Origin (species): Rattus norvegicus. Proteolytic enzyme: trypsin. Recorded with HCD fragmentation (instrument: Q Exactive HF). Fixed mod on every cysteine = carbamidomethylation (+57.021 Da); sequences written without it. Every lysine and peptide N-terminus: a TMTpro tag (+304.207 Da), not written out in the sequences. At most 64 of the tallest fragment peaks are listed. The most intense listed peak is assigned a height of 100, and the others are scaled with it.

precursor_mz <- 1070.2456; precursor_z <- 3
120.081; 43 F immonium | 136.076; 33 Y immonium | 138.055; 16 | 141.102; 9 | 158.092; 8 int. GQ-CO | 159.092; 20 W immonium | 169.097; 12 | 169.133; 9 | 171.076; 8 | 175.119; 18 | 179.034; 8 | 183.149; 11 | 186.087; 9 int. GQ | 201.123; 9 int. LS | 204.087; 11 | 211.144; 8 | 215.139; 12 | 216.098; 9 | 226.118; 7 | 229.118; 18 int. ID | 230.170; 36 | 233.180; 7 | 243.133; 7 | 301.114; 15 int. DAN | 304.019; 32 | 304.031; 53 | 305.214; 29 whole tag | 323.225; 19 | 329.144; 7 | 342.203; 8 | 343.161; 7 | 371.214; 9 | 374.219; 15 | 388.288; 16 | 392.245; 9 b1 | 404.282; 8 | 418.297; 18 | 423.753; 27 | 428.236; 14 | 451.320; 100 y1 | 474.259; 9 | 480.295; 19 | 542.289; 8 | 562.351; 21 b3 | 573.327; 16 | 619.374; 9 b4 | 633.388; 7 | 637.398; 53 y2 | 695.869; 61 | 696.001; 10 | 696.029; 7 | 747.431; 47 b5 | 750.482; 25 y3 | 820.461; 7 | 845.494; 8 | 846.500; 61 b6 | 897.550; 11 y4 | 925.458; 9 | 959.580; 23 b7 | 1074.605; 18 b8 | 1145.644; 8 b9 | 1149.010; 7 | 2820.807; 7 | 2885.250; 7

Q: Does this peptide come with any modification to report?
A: No, there is none to report.

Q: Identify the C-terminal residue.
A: K, lysine.

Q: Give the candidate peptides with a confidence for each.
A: SGLGQVIDANMVEGTAYLSTFLWK
Posterior probability: 99%
Alternative assignments: none close

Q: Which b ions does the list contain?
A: b1, b3, b4, b5, b6, b7, b8 and b9.

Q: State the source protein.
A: Alpha-methylacyl-CoA racemase (Amacr, P70473), residues 174 to 197.